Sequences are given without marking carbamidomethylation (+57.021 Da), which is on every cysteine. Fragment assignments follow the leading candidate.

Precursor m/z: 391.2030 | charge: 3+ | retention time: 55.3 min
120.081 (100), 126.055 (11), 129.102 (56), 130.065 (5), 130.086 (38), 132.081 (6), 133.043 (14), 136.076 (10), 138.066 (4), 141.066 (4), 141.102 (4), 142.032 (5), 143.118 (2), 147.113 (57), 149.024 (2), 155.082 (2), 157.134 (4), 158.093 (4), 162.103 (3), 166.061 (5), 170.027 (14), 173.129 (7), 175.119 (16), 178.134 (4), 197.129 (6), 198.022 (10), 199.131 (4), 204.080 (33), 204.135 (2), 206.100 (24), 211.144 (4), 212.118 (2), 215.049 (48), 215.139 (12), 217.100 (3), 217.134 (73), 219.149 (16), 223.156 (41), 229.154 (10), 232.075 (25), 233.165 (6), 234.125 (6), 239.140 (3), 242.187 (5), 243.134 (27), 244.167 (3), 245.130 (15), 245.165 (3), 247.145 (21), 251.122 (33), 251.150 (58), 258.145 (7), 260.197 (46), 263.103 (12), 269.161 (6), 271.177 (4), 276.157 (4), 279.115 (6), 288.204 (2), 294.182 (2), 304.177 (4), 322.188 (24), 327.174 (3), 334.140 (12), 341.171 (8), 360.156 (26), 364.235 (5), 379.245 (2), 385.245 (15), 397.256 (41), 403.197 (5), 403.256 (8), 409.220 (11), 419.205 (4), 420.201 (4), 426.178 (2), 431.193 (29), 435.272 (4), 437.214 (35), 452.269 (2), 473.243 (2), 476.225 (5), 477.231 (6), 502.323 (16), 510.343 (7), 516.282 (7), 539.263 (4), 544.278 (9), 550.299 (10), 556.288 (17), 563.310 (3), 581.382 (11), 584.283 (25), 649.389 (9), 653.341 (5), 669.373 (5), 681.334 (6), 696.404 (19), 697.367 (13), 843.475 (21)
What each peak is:
147.113	y1
260.197	y2
397.256	y3
199.131	y3++
510.343	y4
581.382	y5
696.404	y6
843.475	y7
232.075	b2
129.102	y1-H2O
130.086	y1-NH3
242.187	y2-H2O
379.245	y3-H2O
204.080	a2
322.188	int. AIH
334.140	int. FDA
360.156	int. PFD
364.235	int. IHI
431.193	int. PFDA
435.272	int. AIHI
437.214	int. DAIH
544.278	int. PFDAI
681.334	int. PFDAIH
120.081	F immonium
133.043	C(cam) immonium
Likeliest peptide: ACPFDAIHIK
Match probability: 0.99
Molecular formula: C53H82N14O14S
Calculated mass: 1170.5856 Da
Precursor mass error: +1.4 ppm
Share of listed intensity explained: 45%
From protein: Ion-translocating oxidoreductase complex subunit B (rnfB, Q73LH0)
Protein's organism: Treponema denticola
Neutral mass: 1170.587 Da

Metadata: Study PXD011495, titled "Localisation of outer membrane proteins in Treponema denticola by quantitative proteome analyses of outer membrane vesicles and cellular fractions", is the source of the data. The specimen is from Treponema denticola ATCC 35405. Conditions of this sample: strain: ATCC 35405. The peptides result from digestion with trypsin. Instrument: Q Exactive (fragmentation by HCD).